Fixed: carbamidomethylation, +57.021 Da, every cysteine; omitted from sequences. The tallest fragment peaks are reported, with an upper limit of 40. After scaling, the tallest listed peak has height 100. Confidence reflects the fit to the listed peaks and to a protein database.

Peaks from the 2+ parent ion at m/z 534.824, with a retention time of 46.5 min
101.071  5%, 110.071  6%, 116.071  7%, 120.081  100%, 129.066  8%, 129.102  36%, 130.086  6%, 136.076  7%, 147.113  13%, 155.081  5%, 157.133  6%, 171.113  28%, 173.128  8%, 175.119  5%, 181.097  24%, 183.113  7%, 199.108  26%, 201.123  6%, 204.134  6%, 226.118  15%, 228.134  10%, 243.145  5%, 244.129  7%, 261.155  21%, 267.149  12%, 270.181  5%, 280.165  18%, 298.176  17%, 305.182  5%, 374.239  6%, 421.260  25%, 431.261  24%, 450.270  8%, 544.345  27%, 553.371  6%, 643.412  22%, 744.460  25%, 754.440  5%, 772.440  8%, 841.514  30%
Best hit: AGVPTVLGLNK, probability 0.99
Modifications: none; Chemical formula: C48H85N13O14; Matched intensity: 51%; Bonds covered: 9 of 10; Organism: Synechococcus elongatus; Neutral mass: 1067.633 Da
Ions assigned: 101.07 (a2), 129.07 (b2), 129.10 (y1-H2O), 130.09 (y1-NH3), 147.11 (y1), 228.13 (b3), 243.15 (y2-H2O), 244.13 (y2-NH3), 261.16 (y2), 270.18 (internal-VLG), 280.17 (internal-VPT-H2O), 298.18 (internal-VPT), 374.24 (y3), 421.26 (y8++), 431.26 (y4), 544.35 (y5), 643.41 (y6), 744.46 (y7), 841.51 (y8)

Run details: Sample: Synechococcus elongatus PCC 7942 = FACHB-805. Recorded for this sample: strain: PCC 7942; material: isolated thylakoid membranes; genotype: wild type; medium: BG11; treatment: growth light (40 µmol photons m-2 s-1); time: 14 days. The protein sample was treated with trypsin for digestion. The peptides were measured on Q Exactive.